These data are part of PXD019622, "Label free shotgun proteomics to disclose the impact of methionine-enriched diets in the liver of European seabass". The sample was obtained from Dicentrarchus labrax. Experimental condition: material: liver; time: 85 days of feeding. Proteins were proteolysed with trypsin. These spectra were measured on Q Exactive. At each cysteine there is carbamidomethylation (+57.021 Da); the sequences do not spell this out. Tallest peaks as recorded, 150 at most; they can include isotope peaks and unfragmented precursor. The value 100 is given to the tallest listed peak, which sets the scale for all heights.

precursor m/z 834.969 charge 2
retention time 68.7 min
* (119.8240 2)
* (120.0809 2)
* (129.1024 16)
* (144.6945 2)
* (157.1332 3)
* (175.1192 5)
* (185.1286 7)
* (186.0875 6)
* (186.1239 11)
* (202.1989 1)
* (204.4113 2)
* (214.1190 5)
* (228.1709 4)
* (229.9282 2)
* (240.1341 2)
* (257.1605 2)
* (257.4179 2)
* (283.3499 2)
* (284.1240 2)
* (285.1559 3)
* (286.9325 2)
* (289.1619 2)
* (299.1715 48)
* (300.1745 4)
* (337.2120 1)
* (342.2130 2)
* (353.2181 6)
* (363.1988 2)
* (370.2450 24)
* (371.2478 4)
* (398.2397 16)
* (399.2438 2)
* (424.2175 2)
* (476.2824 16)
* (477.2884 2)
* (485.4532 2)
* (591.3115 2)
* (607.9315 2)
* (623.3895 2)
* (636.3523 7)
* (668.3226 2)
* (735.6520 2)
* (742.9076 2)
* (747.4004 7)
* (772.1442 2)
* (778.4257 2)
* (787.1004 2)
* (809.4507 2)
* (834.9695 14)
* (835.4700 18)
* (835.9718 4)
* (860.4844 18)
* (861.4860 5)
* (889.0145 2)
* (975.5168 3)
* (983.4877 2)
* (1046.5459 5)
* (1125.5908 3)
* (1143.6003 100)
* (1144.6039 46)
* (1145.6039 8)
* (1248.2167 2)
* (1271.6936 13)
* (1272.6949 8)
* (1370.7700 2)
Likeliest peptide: IANVKPADLGVDITSR
How sure: confident
Formula: C72H125N21O24
Calculated monoisotopic mass: 1667.9206 Da
Share of listed intensity explained: 87%
Protein's organism: Dicentrarchus labrax
Order taken from the database: G10-V11, T14-S15
Assigned peaks:
157.1332,a2
175.1192,y1
185.1286,b2
186.0875,AN internal
186.1239,NV-CO internal
214.1190,NV internal
228.1709,VK internal
284.1240,PAD internal
285.1559,ANV internal
299.1715,b3
300.1745,b3 isotope
342.2130,NVK internal
363.1988,y3
370.2450,a4
371.2478,a4 isotope
398.2397,b4
399.2438,b4 isotope
476.2824,y4
477.2884,y4 isotope
591.3115,y5
623.3895,b6
636.3523,y12(2+)
742.9076,y14(2+)
747.4004,y7
778.4257,y15(2+)
809.4507,b8
834.9695,p(2+)
835.4700,p(2+) isotope
835.9718,p(2+) 2nd isotope
860.4844,y8
861.4860,y8 isotope
975.5168,y9
1046.5459,y10
1125.5908,y11-H2O
1143.6003,y11
1144.6039,y11 isotope
1145.6039,y11 2nd isotope
1271.6936,y12
1272.6949,y12 isotope
1370.7700,y13